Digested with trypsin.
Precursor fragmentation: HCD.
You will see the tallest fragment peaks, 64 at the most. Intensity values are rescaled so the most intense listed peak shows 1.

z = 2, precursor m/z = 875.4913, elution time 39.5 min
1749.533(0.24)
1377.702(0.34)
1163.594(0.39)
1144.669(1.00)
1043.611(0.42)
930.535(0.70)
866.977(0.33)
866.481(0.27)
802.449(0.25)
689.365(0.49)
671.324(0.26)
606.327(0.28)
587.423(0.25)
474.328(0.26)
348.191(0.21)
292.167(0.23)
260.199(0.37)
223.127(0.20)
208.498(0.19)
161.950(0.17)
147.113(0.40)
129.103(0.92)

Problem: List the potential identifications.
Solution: KYNSLTINNDITLLK
Probability: 99%

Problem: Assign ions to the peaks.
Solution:
129.103	y1-H2O
147.113	y1
260.199	y2
292.167	b2
474.328	y4
587.423	y5
606.327	b5
689.365	b12^2
802.449	b14^2
866.481	p-H2O^2
866.977	p-NH3^2
930.535	y8
1043.611	y9
1144.669	y10
1163.594	b10
1377.702	b12

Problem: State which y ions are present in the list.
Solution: y1, y2, y4, y5, y8, y9 and y10.

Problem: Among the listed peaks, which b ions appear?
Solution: b2, b5, b10, b12 and b14.

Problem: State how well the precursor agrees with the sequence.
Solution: The calculated m/z comes out at 875.4909, for an error of +0.5 ppm.